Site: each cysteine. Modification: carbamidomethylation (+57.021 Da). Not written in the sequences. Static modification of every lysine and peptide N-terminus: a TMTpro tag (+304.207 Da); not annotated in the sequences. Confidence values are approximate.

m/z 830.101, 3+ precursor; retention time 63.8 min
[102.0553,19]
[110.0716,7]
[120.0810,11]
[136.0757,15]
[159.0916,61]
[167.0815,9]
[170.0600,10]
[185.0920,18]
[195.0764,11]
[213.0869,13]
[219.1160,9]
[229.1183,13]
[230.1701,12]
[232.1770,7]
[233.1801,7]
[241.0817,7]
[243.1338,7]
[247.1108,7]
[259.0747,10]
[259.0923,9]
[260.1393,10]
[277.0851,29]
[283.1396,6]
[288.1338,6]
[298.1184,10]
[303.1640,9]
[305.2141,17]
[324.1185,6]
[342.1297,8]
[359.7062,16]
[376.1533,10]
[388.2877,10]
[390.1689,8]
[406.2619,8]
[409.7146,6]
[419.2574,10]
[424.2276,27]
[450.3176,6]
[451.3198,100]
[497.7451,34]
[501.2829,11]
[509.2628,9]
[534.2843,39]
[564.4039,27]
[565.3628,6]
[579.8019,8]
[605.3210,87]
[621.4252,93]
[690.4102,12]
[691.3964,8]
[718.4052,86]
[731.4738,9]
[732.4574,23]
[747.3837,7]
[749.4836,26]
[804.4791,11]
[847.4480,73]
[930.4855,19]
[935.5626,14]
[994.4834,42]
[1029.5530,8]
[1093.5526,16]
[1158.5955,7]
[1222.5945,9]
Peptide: NDALEM[+15.9949]VEETTWQGLK
Match confidence: 0.99
Next best: none found
Modified residues: oxidation on M6; Bonds covered: 13 of 15; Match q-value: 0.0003; Taxon: Homo sapiens
Explained peaks: {"y1": 451.3198, "y2": 564.4039, "y3": 621.4252, "y4": 749.4836, "y5": 935.5626, "b1": 419.2574, "b2": 534.2843, "b3": 605.3210, "b4": 718.4052, "b5": 847.4480, "b6": 994.4834, "b7": 1093.5526, "b8": 1222.5945, "y4-H2O": 731.4738, "y4-NH3": 732.4574, "b6-CH4SO": 930.4855, "b7-CH4SO": 1029.5530, "b8-CH4SO": 1158.5955, "a4": 690.4102, "int. M[+15.9949]V-CO": 219.1160, "int. VE": 229.1183, "int. EE-H2O": 241.0817, "int. LE": 243.1338, "int. M[+15.9949]V": 247.1108, "int. EM[+15.9949]-H2O": 259.0747, "int. EE": 259.0923, "int. TW-CO": 260.1393, "int. EM[+15.9949]": 277.0851, "int. TW": 288.1338, "int. EM[+15.9949]V": 376.1533, "int. LEM[+15.9949]": 390.1689, "immonium E": 102.0553, "immonium W": 159.0916, "intact tag": 305.2141}

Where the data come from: The biological source of the sample is Homo sapiens. Sample conditions: strain: HEK293; material: cells; fraction: 8. Protein digestion was performed with trypsin. Fragmentation: HCD; instrument: Q Exactive.